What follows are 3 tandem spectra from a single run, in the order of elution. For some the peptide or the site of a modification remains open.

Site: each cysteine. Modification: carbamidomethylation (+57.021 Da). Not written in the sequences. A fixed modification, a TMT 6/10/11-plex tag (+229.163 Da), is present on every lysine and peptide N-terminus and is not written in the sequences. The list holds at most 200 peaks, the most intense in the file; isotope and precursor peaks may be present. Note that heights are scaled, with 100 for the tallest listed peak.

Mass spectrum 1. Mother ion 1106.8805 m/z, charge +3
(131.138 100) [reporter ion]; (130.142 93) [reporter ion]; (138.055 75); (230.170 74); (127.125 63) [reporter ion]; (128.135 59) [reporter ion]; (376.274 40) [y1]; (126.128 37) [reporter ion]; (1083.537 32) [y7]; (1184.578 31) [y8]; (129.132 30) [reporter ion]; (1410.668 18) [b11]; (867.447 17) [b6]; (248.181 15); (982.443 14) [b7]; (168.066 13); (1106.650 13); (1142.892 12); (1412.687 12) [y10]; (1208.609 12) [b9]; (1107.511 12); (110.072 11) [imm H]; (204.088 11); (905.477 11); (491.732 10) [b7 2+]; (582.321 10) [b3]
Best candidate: HSQGPMN(+0.98)LLSDPDQGVEVTGQYETEK - 80%

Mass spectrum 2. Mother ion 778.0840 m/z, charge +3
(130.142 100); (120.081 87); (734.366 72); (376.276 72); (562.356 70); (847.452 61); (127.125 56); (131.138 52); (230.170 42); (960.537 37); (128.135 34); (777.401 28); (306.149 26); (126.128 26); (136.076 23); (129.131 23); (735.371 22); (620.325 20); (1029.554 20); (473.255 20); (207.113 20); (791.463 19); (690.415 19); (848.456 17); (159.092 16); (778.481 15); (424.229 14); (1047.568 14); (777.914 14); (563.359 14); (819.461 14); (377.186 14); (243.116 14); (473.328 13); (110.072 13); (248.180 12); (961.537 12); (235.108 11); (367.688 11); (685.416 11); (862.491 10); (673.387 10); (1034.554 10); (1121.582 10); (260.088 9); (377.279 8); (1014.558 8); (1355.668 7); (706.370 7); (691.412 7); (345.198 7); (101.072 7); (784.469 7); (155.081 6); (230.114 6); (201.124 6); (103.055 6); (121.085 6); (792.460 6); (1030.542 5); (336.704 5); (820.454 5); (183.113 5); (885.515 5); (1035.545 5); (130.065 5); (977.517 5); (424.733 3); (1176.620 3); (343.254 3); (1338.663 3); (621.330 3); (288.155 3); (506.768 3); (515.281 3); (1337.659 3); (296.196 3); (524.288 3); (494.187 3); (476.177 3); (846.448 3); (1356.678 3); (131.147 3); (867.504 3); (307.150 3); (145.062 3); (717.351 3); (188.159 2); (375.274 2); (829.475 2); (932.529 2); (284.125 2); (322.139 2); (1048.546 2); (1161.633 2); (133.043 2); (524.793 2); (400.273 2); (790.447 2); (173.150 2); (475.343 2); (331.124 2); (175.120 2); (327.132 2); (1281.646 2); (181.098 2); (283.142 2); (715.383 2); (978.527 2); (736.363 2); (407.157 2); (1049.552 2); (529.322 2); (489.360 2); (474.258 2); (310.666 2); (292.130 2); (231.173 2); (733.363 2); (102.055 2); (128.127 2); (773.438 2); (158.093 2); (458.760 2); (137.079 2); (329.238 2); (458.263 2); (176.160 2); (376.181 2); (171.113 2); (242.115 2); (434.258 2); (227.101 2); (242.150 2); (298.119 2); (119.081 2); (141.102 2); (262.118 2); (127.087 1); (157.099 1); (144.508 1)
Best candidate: not identified

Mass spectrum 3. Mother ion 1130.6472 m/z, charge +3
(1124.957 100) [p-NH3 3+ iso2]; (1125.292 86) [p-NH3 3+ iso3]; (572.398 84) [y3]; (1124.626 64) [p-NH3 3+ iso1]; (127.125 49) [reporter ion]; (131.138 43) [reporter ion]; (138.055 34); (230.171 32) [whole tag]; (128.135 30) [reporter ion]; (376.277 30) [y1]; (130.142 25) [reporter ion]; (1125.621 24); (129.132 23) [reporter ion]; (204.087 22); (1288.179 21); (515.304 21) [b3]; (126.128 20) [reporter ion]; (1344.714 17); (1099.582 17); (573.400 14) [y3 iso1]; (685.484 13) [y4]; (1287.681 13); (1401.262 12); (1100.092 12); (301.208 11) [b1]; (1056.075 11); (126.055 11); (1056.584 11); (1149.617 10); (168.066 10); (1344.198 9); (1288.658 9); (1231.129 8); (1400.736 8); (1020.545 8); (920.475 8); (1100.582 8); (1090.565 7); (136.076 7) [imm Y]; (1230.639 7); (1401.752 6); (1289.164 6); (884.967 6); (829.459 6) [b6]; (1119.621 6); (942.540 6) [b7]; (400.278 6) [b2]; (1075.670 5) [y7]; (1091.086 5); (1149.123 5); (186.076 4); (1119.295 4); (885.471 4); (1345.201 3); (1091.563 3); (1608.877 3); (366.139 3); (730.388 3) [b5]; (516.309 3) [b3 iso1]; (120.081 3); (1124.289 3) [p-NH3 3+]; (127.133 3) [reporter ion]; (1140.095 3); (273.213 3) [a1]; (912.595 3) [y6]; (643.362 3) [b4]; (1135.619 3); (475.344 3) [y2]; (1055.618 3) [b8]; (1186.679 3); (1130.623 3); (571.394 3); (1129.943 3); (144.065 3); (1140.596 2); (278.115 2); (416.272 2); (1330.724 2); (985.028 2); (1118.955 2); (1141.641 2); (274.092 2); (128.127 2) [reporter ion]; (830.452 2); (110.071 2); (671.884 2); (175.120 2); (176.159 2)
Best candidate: AVDQSVLLM(+15.99)RPEAELSAASVYNLLPVK at M+2 - 40%; AVDQSVLLMRP(+15.99)EAELSAASVYNLLPVK at M+2 - 40%; AVDQSVLLMRPEAELSAASVYNLLP(+15.99)VK at M+2 - 20%
The peaks do not settle the modification site.
Species: Felis catus

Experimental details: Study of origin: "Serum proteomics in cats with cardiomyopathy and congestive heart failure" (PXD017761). The sample was taken from Felis catus. Experimental condition: material: serum. Digestion protease: trypsin. The experiment used Q Exactive as its mass spectrometer.